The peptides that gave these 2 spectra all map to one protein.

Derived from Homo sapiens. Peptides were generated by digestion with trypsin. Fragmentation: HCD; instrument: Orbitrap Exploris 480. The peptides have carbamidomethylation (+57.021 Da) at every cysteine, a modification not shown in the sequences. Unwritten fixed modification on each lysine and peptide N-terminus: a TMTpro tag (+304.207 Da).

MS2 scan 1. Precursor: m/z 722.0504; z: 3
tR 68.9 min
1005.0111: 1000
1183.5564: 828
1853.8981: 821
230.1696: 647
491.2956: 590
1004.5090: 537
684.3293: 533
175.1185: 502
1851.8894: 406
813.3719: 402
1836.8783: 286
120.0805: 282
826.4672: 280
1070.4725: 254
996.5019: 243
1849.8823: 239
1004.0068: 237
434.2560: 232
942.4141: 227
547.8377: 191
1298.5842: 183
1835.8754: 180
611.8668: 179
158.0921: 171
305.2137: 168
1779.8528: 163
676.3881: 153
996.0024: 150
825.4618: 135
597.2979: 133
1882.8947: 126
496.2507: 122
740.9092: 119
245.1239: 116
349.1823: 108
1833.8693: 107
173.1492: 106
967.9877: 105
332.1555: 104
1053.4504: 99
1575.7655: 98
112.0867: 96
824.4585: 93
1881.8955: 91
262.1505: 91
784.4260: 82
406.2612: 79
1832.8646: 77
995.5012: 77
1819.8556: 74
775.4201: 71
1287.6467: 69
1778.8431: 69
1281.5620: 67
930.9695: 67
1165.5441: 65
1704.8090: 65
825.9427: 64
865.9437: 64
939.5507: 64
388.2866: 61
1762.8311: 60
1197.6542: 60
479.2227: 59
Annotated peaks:
m/z 175.12: y1
m/z 262.15: y2
m/z 349.18: y3
m/z 496.25: y4
m/z 597.30: y5
m/z 684.33: y6
m/z 813.37: y7
m/z 942.41: y8
m/z 1070.47: y9
m/z 1183.56: y10
m/z 1298.58: y11
m/z 865.94: y12^2
m/z 434.26: b1
m/z 491.30: b3^2
m/z 547.84: b4^2
m/z 611.87: b5^2
m/z 676.39: b6^2
m/z 740.91: b7^2
m/z 784.43: b8^2
m/z 158.09: y1-17
m/z 245.12: y2-17
m/z 332.16: y3-17
m/z 479.22: y4-17
m/z 1053.45: y9-17
m/z 1165.54: y10-18
m/z 1281.56: y11-17
m/z 775.42: b8-18^2
m/z 825.94: b9-18^2
m/z 406.26: a1
m/z 112.09: immonium R-17
m/z 120.08: immonium F
m/z 305.21: tag ion
Sequences that fit: {"EKDIQEESTFSSR": "99%"}

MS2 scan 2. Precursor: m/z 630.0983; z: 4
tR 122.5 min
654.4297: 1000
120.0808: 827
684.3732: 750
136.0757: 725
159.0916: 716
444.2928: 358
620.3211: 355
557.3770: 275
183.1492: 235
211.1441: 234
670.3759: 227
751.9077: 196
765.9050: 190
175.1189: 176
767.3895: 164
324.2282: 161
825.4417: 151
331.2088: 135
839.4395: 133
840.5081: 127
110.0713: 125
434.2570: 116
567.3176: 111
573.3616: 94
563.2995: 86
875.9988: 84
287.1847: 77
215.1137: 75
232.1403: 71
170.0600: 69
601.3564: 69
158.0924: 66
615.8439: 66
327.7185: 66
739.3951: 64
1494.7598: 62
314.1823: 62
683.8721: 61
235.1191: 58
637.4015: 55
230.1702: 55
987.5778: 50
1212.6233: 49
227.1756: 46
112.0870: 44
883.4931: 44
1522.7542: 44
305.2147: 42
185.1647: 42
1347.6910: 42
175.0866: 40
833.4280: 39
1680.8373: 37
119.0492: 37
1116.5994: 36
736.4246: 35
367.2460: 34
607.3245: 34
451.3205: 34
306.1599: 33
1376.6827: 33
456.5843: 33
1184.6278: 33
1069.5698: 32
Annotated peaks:
m/z 175.12: y1
m/z 232.14: y2
m/z 331.21: y3
m/z 444.29: y4
m/z 557.38: y5
m/z 654.43: y6
m/z 327.72: y6^2
m/z 840.51: y7
m/z 987.58: y8
m/z 876.00: y14^2
m/z 434.26: b1
m/z 563.30: b2
m/z 620.32: b3
m/z 767.39: b4
m/z 567.32: b7^2
m/z 615.84: b8^2
m/z 684.37: b9^2
m/z 456.58: b9^3
m/z 765.91: b10^2
m/z 839.44: b11^2
m/z 158.09: y1-17
m/z 215.11: y2-17
m/z 314.18: y3-17
m/z 637.40: y6-17
m/z 1116.60: b7-17
m/z 607.32: b8-17^2
m/z 739.40: a4
m/z 183.15: PI-28 internal
m/z 211.14: PI internal
m/z 227.18: LL internal
m/z 235.12: PH internal
m/z 324.23: PLL internal
m/z 367.25: PIR internal
m/z 601.36: PIRPH internal
m/z 110.07: immonium H
m/z 112.09: immonium R-17
m/z 120.08: immonium F
m/z 136.08: immonium Y
m/z 159.09: immonium W
m/z 305.21: tag ion
Sequences that fit: {"EEGFPIRPHYFWPLLVGR": "99%"}

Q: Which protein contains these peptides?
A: Leucine-rich PPR motif-containing protein, mitochondrial (LRPPRC, P42704).

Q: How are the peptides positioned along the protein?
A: EKDIQEESTFSSR (65-77), EEGFPIRPHYFWPLLVGR (432-449).

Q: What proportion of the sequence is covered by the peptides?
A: 31 of 1394 residues covered (2%).